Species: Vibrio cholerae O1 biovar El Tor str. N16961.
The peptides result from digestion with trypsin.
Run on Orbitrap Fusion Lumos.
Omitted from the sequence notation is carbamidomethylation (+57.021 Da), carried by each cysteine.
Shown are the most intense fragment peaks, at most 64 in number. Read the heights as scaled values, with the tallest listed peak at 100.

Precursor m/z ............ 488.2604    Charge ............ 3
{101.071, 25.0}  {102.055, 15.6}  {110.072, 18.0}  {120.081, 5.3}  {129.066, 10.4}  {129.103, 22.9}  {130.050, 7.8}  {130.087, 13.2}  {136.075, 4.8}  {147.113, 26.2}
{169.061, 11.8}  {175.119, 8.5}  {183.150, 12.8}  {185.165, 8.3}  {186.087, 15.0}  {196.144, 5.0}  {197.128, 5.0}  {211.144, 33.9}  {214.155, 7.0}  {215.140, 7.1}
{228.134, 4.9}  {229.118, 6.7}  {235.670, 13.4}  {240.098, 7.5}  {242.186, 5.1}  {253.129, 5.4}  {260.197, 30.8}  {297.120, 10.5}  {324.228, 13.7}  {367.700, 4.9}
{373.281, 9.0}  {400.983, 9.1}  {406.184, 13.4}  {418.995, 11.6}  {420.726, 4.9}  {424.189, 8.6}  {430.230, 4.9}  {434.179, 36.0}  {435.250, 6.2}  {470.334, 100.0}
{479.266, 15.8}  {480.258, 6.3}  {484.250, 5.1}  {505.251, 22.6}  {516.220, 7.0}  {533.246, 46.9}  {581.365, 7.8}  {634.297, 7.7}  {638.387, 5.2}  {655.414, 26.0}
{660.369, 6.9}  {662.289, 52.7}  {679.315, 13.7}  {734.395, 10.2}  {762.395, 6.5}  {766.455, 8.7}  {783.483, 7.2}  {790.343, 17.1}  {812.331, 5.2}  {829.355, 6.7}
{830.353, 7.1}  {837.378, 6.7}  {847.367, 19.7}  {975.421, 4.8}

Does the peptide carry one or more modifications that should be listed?
No, there is none to report.

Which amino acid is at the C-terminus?
Lysine, K.

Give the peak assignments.
  147.113 y1
  260.197 y2
  373.281 y3
  470.334 y4
  235.670 y4++
  655.414 y6
  129.103 y1-H2O
  130.087 y1-NH3
  242.186 y2-H2O
  581.365 y5-NH3
  638.387 y6-NH3
  169.061 b2-H2O
  297.120 b3-H2O
  434.179 b4-H2O
  533.246 b5-H2O
  662.289 b6-H2O
  790.343 b7-H2O
  847.367 b8-H2O
  424.189 b8-H2O++
  975.421 b9-H2O
  102.055 a1
  183.150 internal PL-CO
  186.087 internal GQ
  211.144 internal PL
  229.118 internal VE
  324.228 internal PLI
  101.071 imm(Q)
  110.072 imm(H)

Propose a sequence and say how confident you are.
EGQHVEQGQPLIK
Confidence: 99%

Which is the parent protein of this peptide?
Multidrug resistance protein MdtA-like barrel-sandwich hybrid domain-containing protein (VC_1563, Q9KRS3), residues 85 to 97.